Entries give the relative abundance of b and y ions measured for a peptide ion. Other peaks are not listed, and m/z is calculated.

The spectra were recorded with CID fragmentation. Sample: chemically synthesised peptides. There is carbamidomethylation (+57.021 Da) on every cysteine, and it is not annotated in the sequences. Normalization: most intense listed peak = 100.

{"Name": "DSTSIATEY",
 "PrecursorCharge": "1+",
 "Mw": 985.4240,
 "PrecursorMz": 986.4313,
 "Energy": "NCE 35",
 "peaks": {"311.124": [2, "y2"], "391.146": [1, "b4"], "412.171": [3, "y3"], "483.209": [6, "y4"], "504.230": [9, "b5"], "575.267": [24, "b6"], "596.293": [11, "y5"], "676.315": [28, "b7"], "683.325": [12, "y6"], "784.372": [4, "y7"], "805.357": [100, "b8"], "871.404": [6, "y8"]}}

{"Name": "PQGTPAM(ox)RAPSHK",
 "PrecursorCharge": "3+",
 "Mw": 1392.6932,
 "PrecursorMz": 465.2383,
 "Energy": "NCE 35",
 "peaks": {"147.113": [4, "y1"], "186.106": [1, "y3^2+"], "226.119": [22, "b2"], "270.150": [1, "y5^2+"], "283.140": [3, "b3"], "284.172": [2, "y2"], "348.201": [1, "y6^2+"], "371.204": [1, "y3"], "384.188": [5, "b4"], "428.211": [5, "b8^2+"], "457.237": [41, "y8^2+"], "468.257": [1, "y4"], "505.764": [21, "y9^2+"], "512.256": [12, "b10^2+"], "539.294": [4, "y5"], "555.772": [6, "b11^2+"], "556.287": [7, "y10^2+"], "584.798": [100, "y11^2+"], "624.301": [40, "b12^2+"], "648.828": [30, "y12^2+"], "695.395": [1, "y6"], "699.313": [1, "b7"], "842.430": [1, "y7"], "926.451": [1, "b9"], "1010.520": [1, "y9"], "1023.504": [1, "b10"], "1111.568": [1, "y10"]}}

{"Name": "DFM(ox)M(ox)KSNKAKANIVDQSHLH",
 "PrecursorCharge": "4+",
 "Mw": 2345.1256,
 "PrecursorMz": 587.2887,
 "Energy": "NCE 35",
 "peaks": {"246.117": [2, "y6^3+"], "247.130": [1, "y4^2+"], "263.103": [6, "b2"], "269.161": [10, "y2"], "279.140": [2, "y7^3+"], "311.159": [7, "y5^2+"], "343.138": [2, "b5^2+"], "362.497": [2, "b9^3+"], "368.672": [8, "y6^2+"], "378.528": [4, "y10^3+"], "386.654": [3, "b6^2+"], "405.195": [2, "b10^3+"], "406.220": [8, "y3"], "410.138": [5, "b3"], "421.226": [3, "y11^3+"], "444.905": [4, "y12^3+"], "466.888": [12, "b12^3+"], "493.252": [35, "y4"], "504.583": [27, "b13^3+"], "525.618": [23, "y14^3+"], "531.770": [10, "y9^2+"], "537.606": [46, "b14^3+"], "543.241": [26, "b9^2+"], "554.629": [49, "y15^3+"], "557.173": [34, "b4"], "567.289": [100, "y10^2+"], "575.948": [71, "b15^3+"], "597.327": [6, "y16^3+"], "607.289": [11, "b10^2+"], "618.634": [9, "b16^3+"], "621.310": [21, "y5"], "631.336": [11, "y11^2+"], "642.807": [7, "b11^2+"], "646.339": [10, "y17^3+"], "647.645": [3, "b17^3+"], "666.855": [17, "y12^2+"], "685.268": [6, "b5"], "693.331": [28, "b18^3+"], "695.351": [23, "y18^3+"], "699.829": [14, "b12^2+"], "731.026": [57, "b19^3+"], "736.337": [99, "y6"], "744.374": [6, "y19^3+"], "756.371": [30, "b13^2+"], "772.300": [11, "b6"], "831.440": [10, "y15^2+"], "835.406": [18, "y7"], "863.419": [18, "b15^2+"], "886.343": [2, "b7"], "895.487": [2, "y16^2+"], "927.448": [3, "b16^2+"], "970.964": [5, "b17^2+"], "1014.438": [1, "b8"], "1039.493": [2, "b18^2+"], "1042.522": [1, "y18^2+"], "1062.533": [1, "y9"], "1085.475": [1, "b9"], "1133.570": [1, "y10"]}}

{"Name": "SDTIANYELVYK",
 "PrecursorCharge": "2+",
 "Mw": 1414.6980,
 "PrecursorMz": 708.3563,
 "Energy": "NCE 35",
 "peaks": {"203.066": [1, "b2"], "304.114": [12, "b3"], "310.176": [27, "y2"], "407.721": [1, "y6^2+"], "409.245": [14, "y3"], "417.198": [12, "b4"], "488.235": [12, "b5"], "500.261": [1, "y8^2+"], "522.329": [14, "y4"], "602.278": [7, "b6"], "607.327": [25, "y10^2+"], "651.371": [19, "y5"], "664.840": [1, "y11^2+"], "765.341": [6, "b7"], "814.435": [22, "y6"], "894.384": [5, "b8"], "928.477": [50, "y7"], "999.515": [100, "y8"], "1007.468": [9, "b9"], "1106.536": [22, "b10"], "1112.599": [11, "y9"], "1213.646": [3, "y10"], "1269.600": [7, "b11"]}}

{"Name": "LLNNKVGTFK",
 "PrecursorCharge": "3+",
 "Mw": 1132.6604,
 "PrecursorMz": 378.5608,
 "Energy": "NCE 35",
 "peaks": {"147.113": [1, "y1"], "227.175": [10, "b2"], "276.163": [2, "y5^2+"], "292.182": [1, "b5^2+"], "294.181": [1, "y2"], "340.211": [1, "y6^2+"], "341.716": [3, "b6^2+"], "370.227": [1, "b7^2+"], "395.229": [1, "y3"], "397.232": [3, "y7^2+"], "420.751": [1, "b8^2+"], "452.250": [9, "y4"], "454.253": [100, "y8^2+"], "494.285": [1, "b9^2+"], "510.795": [37, "y9^2+"], "551.319": [2, "y5"], "583.356": [2, "b5"], "679.414": [1, "y6"], "682.425": [1, "b6"], "739.446": [1, "b7"], "793.457": [1, "y7"], "840.494": [1, "b8"], "907.500": [1, "y8"]}}

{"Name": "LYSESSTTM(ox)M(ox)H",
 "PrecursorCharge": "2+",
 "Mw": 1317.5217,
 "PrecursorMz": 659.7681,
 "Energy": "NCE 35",
 "peaks": {"277.155": [22, "b2"], "303.112": [3, "y2"], "326.625": [1, "y5^2+"], "364.187": [10, "b3"], "370.141": [1, "y6^2+"], "413.657": [3, "y7^2+"], "450.148": [15, "y3"], "478.178": [1, "y8^2+"], "493.229": [10, "b4"], "521.694": [30, "y9^2+"], "551.195": [26, "y4"], "580.261": [8, "b5"], "603.226": [17, "y10^2+"], "652.243": [11, "y5"], "667.293": [2, "b6"], "739.275": [43, "y6"], "768.341": [4, "b7"], "826.307": [61, "y7"], "869.389": [3, "b8"], "955.350": [18, "y8"], "1016.424": [2, "b9"], "1042.382": [100, "y9"], "1163.459": [2, "b10"], "1205.445": [2, "y10"]}}